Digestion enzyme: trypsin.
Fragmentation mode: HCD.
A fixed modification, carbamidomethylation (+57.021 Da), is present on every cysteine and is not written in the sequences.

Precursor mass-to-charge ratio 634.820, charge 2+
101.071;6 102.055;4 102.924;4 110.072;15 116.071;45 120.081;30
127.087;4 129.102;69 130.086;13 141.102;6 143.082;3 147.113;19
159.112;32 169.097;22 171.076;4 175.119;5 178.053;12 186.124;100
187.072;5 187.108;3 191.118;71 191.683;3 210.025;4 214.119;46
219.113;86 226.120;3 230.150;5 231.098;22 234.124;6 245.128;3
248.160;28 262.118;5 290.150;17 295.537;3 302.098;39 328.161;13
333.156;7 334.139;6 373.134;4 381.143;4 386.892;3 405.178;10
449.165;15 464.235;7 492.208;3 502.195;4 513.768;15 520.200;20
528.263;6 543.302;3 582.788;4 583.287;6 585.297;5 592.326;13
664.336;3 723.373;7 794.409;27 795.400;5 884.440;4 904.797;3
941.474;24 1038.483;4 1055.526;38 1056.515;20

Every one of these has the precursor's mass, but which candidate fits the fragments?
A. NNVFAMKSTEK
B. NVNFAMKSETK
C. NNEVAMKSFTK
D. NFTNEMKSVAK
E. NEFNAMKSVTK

Answer: B
Ion matches (b and y): 7 for A, 11 for B, 2 for C, 2 for D and 2 for E.

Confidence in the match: secure, 99%
Interpreted peaks:
  147.113 y1
  248.160 y2
  464.235 y4
  592.326 y5
  723.373 y6
  794.409 y7
  941.474 y8
  1055.526 y9
  528.263 y9 2+
  214.119 b2
  328.161 b3
  129.102 y1-H2O
  130.086 y1-NH3
  230.150 y2-H2O
  1038.483 y9-NH3
  186.124 a2
  333.156 int. NFA
  102.055 imm E
  120.081 imm F